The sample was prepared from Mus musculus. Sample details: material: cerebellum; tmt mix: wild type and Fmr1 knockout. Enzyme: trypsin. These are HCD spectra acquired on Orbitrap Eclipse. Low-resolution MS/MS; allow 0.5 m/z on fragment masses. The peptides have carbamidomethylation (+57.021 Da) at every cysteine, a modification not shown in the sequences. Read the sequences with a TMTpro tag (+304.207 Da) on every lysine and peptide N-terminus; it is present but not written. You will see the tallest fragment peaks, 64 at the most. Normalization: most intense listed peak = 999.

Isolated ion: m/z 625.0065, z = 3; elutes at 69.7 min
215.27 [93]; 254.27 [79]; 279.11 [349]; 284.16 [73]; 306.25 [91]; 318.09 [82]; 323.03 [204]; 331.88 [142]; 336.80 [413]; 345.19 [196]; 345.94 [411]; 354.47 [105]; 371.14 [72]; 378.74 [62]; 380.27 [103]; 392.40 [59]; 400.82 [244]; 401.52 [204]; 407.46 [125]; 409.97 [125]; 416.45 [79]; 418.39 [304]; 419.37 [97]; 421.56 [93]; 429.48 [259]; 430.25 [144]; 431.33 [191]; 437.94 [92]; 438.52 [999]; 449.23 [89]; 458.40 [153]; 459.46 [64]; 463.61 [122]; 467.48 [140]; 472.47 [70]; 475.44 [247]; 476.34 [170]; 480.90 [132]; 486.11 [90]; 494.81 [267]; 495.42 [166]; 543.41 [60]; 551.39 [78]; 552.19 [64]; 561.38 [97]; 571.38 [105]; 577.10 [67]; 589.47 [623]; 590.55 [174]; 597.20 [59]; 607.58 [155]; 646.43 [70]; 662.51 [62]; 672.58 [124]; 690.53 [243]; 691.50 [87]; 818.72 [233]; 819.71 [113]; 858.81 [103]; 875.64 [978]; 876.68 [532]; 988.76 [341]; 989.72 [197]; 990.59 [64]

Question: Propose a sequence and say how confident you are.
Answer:
  LGNTQGIISAFSTIM[+15.9949]	0.99

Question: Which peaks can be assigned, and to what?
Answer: 438.52: b6^2; 875.64: b6; 589.47: b3; 876.68: b6 iso1; 345.94: b4^2; 279.11: y2; 988.76: b7; 418.39: b1; 494.81: b7^2; 475.44: b2; 690.53: b4; 818.72: b5; 989.72: b7 iso1; 590.55: b3 iso1; 672.58: b4-H2O; 819.71: b5 iso1; 380.27: y3; 561.38: a3; 419.37: b1 iso1; 486.11: b7-H2O^2; 691.50: b4 iso1; 551.39: b8^2; 662.51: a4

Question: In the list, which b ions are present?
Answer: b1, b2, b3, b4, b5, b6, b7 and b8.

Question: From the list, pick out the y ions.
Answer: y2 and y3.

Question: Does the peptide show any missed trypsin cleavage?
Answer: Missed cleavages: none.